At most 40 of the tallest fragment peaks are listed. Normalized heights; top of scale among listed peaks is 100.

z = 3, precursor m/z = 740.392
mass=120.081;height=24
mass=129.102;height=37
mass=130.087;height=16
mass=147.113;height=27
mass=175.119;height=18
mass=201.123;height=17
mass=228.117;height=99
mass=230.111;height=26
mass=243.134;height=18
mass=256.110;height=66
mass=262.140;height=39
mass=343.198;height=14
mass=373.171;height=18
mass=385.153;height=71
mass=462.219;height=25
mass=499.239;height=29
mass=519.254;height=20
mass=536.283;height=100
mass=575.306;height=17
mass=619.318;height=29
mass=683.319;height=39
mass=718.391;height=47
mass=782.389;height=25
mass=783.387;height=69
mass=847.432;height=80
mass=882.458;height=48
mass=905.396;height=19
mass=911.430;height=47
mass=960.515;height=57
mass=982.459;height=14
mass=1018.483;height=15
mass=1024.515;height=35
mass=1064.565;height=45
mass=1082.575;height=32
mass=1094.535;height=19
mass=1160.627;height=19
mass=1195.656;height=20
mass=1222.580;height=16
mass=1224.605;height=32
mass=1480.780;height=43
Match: KVDPVDEVLSLLEVM(+15.99)PYTR [99%]
Mods: oxidation on M15; Cleavages seen: 10 of 18; Neutral mass: 2218.154 Da
Peak annotations: 536.283 = y4, 847.432 = y7-64, 783.387 = b7, 960.515 = y8-64, 882.458 = b8, 911.430 = y7, 718.391 = y6-64, 1064.565 = b10-18, 683.319 = y5, 1024.515 = y8, 1082.575 = b10, 619.318 = y5-64, 782.389 = y6, 519.254 = y4-17, 1195.656 = b11, 1160.627 = y10-64, 175.119 = y1, 343.198 = b3

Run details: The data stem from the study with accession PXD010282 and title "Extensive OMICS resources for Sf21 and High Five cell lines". The study's record names Spodoptera frugiperda and Trichoplusia ni. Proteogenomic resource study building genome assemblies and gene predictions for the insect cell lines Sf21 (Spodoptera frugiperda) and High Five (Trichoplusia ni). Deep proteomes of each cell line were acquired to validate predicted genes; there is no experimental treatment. Conditions of this sample: strain: Sf21; material: cells; extract: tryptic peptides, high pH reversed-phase prefractionated; method: MaxQuant Andromeda peak list, HCD FTMS. Peptides were generated by digestion with trypsin. Charge deconvolution was applied to those fragments whose charge was readable.